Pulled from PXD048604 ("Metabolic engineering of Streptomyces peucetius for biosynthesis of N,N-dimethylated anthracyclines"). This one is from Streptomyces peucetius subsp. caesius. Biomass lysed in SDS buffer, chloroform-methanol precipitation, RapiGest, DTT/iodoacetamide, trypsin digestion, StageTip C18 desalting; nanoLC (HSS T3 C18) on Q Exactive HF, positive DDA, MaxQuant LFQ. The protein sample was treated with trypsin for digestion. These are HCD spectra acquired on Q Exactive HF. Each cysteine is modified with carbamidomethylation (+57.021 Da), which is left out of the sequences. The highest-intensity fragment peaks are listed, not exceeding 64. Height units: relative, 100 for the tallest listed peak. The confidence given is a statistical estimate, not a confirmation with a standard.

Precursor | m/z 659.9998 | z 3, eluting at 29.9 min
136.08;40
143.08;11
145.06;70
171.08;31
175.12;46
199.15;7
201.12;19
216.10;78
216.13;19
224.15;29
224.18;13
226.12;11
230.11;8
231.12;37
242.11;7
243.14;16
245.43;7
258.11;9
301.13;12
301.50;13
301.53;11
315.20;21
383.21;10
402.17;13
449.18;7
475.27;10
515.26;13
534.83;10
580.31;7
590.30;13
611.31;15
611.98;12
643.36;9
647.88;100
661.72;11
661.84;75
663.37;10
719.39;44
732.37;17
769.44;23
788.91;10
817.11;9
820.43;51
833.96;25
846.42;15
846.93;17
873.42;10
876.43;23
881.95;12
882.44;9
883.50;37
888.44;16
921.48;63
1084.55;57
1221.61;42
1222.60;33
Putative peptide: SGAADINKHYTTGPNYLR, probability 99%
Molecular formula: C86H132N26O28
Calculated monoisotopic mass: 1976.9704 Da
Mass error: +3.6 ppm
Neutral mass: 1976.978 Da
Residues whose order the peaks leave open: S1-G2, N7-K8, G13-L17
Identified fragments: 136.08 = imm(Y) | 143.08 = int. AA | 145.06 = b2 | 175.12 = y1 | 216.10 = b3 | 243.14 = int. NK | 258.11 = int. AAD | 301.13 = int. HY | 402.17 = b5 | 611.31 = y10^2+ | 611.98 = y16^3+ | 719.39 = y6 | 732.37 = y12^2+ | 788.91 = y13^2+ | 820.43 = y7 | 846.42 = y14^2+ | 846.93 = y14^2+ isotope | 873.42 = y15-NH3^2+ | 876.43 = b9-H2O | 881.95 = y15^2+ | 921.48 = y8 | 1084.55 = y9 | 1221.61 = y10